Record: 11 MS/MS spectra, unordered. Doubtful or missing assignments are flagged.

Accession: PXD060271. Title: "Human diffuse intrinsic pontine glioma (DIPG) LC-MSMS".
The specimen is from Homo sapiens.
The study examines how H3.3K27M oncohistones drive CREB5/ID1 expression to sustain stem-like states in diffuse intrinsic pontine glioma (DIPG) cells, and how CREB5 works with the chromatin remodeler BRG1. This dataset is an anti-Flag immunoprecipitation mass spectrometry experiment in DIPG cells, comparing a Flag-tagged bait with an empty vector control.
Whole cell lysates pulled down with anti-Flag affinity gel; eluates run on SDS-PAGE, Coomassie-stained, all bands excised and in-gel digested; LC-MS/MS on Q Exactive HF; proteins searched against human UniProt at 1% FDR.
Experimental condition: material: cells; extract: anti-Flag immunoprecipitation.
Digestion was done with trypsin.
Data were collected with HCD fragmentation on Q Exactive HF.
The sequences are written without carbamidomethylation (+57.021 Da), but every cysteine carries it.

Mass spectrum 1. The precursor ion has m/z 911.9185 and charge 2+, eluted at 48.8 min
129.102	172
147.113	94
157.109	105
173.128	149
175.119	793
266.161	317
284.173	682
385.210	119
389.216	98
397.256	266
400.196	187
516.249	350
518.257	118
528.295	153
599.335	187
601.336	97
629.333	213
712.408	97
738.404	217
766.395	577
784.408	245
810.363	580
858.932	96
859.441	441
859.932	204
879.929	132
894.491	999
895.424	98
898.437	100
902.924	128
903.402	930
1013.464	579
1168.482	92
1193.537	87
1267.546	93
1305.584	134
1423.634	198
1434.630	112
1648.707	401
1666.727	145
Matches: {"RNEGVVGGEDYEEVDR": "99%"}
Annotated peaks: 175.12 = y1 +R, 389.22 = y3 +VD, 518.26 = y4 +E, 810.36 = y6 +YE, 1168.48 = y10, 1267.55 = y11 +V, 1423.63 = y13 +GV, 1666.73 = y15 +NE, 400.20 = b3 +RNE, 898.44 = b9, 1013.46 = b10 +D, 1305.58 = b12 +YE, 1434.63 = b13 +E, 1648.71 = b15 +VD, 157.11 = y1-H2O, 902.92 = parent-H2O²⁺, 903.40 = parent-NH3²⁺, 385.21 = internal EGVV

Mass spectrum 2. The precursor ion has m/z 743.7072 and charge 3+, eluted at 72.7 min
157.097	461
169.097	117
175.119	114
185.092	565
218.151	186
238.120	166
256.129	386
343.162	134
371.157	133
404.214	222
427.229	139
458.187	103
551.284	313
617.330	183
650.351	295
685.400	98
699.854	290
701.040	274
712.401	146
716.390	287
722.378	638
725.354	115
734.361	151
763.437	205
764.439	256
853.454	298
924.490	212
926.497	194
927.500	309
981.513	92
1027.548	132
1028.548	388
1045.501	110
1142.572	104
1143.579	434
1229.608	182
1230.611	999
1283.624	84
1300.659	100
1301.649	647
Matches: {"RLEEALM[Oxidation]ADM[Oxidation]LAHVEELAR": "90%"}
Annotated peaks: 175.12 = y1 +R, 617.33 = y5, 716.39 = y6 +V, 853.45 = y7 +H, 427.23 = y7²⁺, 924.49 = y8 +A, 712.40 = b6, 1045.50 = b9 +M[Oxidation]AD, 256.13 = b4-NH3²⁺, 722.38 = parent-CH4SO³⁺

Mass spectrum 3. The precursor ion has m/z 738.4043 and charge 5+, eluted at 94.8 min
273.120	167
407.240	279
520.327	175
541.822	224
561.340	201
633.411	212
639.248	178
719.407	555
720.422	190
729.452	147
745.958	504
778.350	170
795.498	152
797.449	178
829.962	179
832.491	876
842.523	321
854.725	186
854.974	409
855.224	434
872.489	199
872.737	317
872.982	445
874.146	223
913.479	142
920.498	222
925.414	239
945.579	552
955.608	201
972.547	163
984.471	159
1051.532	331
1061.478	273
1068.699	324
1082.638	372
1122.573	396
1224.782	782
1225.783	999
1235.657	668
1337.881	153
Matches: {"NSATEAAKPAKPDEKGEM[Oxidation]QVVPVLVHLLSAISSVR": "90%"}
Annotated peaks: 561.34 = y5, 719.41 = y7 +SA, 832.49 = y8 +L, 945.58 = y9 +L, 1082.64 = y10 +H, 541.82 = y10²⁺, 745.96 = y14²⁺, 795.50 = y15²⁺ +V, 972.55 = y27³⁺, 273.12 = b3 +NSA

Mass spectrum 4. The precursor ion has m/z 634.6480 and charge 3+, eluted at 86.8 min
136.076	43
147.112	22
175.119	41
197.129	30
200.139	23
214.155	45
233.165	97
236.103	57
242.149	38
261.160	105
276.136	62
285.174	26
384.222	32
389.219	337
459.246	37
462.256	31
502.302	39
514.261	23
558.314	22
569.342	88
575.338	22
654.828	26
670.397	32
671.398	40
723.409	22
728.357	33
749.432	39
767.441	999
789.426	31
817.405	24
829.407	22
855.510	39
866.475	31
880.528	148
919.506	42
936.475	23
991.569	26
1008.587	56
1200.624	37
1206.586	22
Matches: {"TDITYPAGFM[Oxidation]DVISIDK": "90%"}
Annotated peaks: 147.11 = y1 +K, 462.26 = y4 +SID, 575.34 = y5 +I, 789.43 = y7 +DV, 936.48 = y8 +M[Oxidation], 654.83 = y12²⁺, 558.31 = y5-NH3, 136.08 = Y immonium

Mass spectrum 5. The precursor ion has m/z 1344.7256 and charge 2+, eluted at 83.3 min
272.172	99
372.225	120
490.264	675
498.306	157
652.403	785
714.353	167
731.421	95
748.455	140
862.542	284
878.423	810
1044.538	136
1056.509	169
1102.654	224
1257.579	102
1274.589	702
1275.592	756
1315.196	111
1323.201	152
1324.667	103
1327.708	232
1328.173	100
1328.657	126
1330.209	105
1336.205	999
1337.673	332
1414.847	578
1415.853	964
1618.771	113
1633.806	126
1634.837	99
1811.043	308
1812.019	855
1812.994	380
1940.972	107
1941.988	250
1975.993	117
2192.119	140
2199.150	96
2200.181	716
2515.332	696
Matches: {"LRVEHLPLLTIEPPSDSSVDLSDR": "60%"}
Annotated peaks: 490.26 = y4, 878.42 = y8, 1274.59 = y12, 1940.97 = y18, 498.31 = b4, 748.46 = b6 +HL, 1414.85 = b12, 2199.15 = b20, 731.42 = b6-NH3, 1336.21 = parent-NH3²⁺, 1275.59 = y12 isotope, 1415.85 = b12 isotope

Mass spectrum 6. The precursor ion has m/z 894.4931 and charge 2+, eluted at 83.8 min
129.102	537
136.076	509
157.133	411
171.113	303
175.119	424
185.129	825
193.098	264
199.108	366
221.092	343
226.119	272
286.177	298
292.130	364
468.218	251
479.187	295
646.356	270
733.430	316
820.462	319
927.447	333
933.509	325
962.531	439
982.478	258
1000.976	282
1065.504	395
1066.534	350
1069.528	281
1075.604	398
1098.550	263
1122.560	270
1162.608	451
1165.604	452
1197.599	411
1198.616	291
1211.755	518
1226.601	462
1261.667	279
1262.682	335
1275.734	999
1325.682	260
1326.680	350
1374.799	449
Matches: {"GGGNQVSLLNVVM[Oxidation]DLKK": "90%"}
Annotated peaks: 962.53 = y8, 1075.60 = y9 +L, 1275.73 = y11 +SL, 1374.80 = y12 +V, 129.10 = y1-H2O

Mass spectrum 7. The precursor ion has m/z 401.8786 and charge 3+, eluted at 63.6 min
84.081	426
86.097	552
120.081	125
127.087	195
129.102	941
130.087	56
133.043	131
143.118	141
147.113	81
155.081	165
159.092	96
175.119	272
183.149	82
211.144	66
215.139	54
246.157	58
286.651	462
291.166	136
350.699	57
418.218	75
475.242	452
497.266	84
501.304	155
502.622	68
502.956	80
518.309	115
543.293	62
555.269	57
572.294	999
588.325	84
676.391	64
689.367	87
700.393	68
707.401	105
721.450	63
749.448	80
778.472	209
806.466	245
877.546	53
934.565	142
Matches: {"DKWLCPLSGK": "90%"}
Annotated peaks: 147.11 = y1 +K, 291.17 = y3 +SG, 501.30 = y5 +PL, 543.29 = b4, 129.10 = y1-H2O, 130.09 = y1-NH3, 84.08 = K-NH3 immonium, 86.10 = L/I immonium, 133.04 = C(cam) immonium, 159.09 = W immonium

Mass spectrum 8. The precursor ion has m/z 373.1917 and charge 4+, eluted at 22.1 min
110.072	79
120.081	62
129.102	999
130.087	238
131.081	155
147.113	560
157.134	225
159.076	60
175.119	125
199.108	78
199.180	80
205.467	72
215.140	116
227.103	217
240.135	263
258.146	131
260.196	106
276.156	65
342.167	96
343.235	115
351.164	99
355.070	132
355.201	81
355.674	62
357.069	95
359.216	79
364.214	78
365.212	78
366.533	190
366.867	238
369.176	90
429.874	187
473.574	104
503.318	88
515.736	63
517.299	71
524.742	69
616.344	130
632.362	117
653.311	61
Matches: {"ALEKEEEEEKQK": "90%"}
Annotated peaks: 147.11 = y1 +K, 524.74 = y8²⁺, 653.31 = y10²⁺ +EK, 473.57 = y11³⁺ +L, 129.10 = y1-H2O, 130.09 = y1-NH3, 258.15 = y2-NH3, 515.74 = y8-H2O²⁺, 342.17 = b6-NH3²⁺, 157.13 = a2

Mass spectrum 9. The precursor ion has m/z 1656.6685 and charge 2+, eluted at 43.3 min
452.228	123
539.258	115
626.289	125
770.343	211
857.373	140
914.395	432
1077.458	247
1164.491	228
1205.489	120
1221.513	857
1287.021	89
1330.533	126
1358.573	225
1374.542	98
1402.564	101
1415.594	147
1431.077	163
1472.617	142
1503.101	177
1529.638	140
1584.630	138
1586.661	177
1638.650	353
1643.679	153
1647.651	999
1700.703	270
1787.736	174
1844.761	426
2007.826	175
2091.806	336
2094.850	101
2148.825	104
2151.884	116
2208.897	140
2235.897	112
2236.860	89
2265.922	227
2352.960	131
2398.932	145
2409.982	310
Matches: {"GSYGSGGSSYGSGGGSYGSGGGGGGHGSYGSGSSSGGYR": "99%"}
Annotated peaks: 452.23 = y4, 539.26 = y5 +S, 626.29 = y6 +S, 770.34 = y8 +GS, 857.37 = y9 +S, 914.40 = y10 +G, 1077.46 = y11 +Y, 1164.49 = y12 +S, 1221.51 = y13 +G, 1358.57 = y14 +H, 1415.59 = y15 +G, 1472.62 = y16 +G, 1529.64 = y17 +G, 1586.66 = y18 +G, 1643.68 = y19 +G, 1700.70 = y20 +G, 1787.74 = y21 +S, 1844.76 = y22 +G, 2007.83 = y23 +Y, 2094.85 = y24 +S, 2151.88 = y25 +G, 2208.90 = y26 +G, 2265.92 = y27 +G, 2352.96 = y28 +S, 2409.98 = y29 +G, 1205.49 = y29²⁺, 1287.02 = y30²⁺ +Y, 1330.53 = y31²⁺ +S, 1402.56 = y33²⁺ +GS, 1503.10 = y36²⁺ +GSG, 1584.63 = y37²⁺ +Y, 2091.81 = b26, 2148.83 = b27 +G, 2398.93 = b29 +SY, 1647.65 = parent-H2O²⁺

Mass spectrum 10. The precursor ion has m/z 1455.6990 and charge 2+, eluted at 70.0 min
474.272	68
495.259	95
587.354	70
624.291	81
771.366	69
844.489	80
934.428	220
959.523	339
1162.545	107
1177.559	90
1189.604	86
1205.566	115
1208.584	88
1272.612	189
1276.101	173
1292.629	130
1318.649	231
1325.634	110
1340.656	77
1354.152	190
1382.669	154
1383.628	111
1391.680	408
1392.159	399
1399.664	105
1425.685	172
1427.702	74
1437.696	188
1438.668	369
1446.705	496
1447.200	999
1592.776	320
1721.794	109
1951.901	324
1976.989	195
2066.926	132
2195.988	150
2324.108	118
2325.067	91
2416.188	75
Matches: {"IFVGGIKEDTEEHHLRDYFEQYGK": "90%"}
Annotated peaks: 495.26 = y4, 624.29 = y5 +E, 771.37 = y6 +F, 934.43 = y7 +Y, 1205.57 = y9 +RD, 1721.79 = y13, 1951.90 = y15 +TE, 2066.93 = y16 +D, 2195.99 = y17 +E, 1162.55 = y18²⁺ +K, 1276.10 = y21²⁺ +GGI, 1325.63 = y22²⁺ +V, 474.27 = b5, 587.35 = b6 +I, 844.49 = b8 +KE, 959.52 = b9 +D, 1189.60 = b11 +TE, 1318.65 = b12 +E, 1592.78 = b14 +HH, 1976.99 = b17 +LRD, 2416.19 = b20 +YFE, 1208.58 = b20²⁺, 1272.61 = b21²⁺ +Q, 1354.15 = b22²⁺ +Y, 1382.67 = b23²⁺ +G, 1437.70 = b13-H2O, 1438.67 = b13-NH3, 1446.71 = parent-H2O²⁺, 1447.20 = parent-NH3²⁺

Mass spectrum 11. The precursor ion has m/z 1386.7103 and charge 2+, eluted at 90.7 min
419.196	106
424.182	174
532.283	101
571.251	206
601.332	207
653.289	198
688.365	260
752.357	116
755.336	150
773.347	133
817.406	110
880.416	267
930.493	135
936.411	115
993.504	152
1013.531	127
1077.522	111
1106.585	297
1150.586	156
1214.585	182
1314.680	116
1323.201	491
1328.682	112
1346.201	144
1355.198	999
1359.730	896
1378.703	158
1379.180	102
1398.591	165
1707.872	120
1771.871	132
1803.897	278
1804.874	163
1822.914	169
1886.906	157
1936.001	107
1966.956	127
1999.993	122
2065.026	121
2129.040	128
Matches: {"ITGM[Oxidation]LLEIDNSELLHM[Oxidation]LESPESLR": "90%"}
Annotated peaks: 601.33 = y5, 688.37 = y6 +S, 817.41 = y7 +E, 930.49 = y8 +L, 1077.52 = y9 +M[Oxidation], 1214.59 = y10 +H, 419.20 = b4, 532.28 = b5 +L, 1013.53 = y9-CH4SO, 1150.59 = y10-CH4SO